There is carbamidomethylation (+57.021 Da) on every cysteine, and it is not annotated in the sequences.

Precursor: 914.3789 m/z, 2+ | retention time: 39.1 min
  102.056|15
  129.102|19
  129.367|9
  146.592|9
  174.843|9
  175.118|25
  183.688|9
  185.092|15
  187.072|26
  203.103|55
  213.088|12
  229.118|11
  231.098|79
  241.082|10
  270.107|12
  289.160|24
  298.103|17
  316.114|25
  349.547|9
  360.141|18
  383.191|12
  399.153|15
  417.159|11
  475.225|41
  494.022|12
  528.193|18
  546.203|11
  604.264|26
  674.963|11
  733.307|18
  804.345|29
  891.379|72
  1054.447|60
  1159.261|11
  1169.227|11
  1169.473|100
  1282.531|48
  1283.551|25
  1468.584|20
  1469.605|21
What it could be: {"TEEGEIDYSAEEGENR": 0.99}
Mods: none
Monoisotopic mass: 1826.7442 Da
Precursor mass error: -0.5 ppm
Share of listed intensity explained: 77%
Protein's organism: Homo sapiens
Precursor neutral mass: 1826.743 Da
Residues whose order the peaks leave open: T1-E2, G13-E14
Peaks accounted for:
| m/z | ion |
|---|---|
| 175.118 | y1 |
| 289.160 | y2 |
| 475.225 | y4 |
| 604.264 | y5 |
| 733.307 | y6 |
| 804.345 | y7 |
| 891.379 | y8 |
| 1054.447 | y9 |
| 1169.473 | y10 |
| 1282.531 | y11 |
| 231.098 | b2 |
| 360.141 | b3 |
| 417.159 | b4 |
| 546.203 | b5 |
| 213.088 | b2-H2O |
| 399.153 | b4-H2O |
| 528.193 | b5-H2O |
| 203.103 | a2 |
| 187.072 | internal-EG |
| 229.118 | internal-ID |
| 298.103 | internal-EEG-H2O |
| 316.114 | internal-EEG |
| 102.056 | E immonium |

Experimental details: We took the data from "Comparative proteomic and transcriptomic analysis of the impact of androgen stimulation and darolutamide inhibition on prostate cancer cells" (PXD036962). In terms of species, the sample is from Homo sapiens. Sample conditions: strain: VCaP; material: prostate cancer cell line. Digest: trypsin. The fragmentation method was HCD, and the measurements were made on Q Exactive Plus.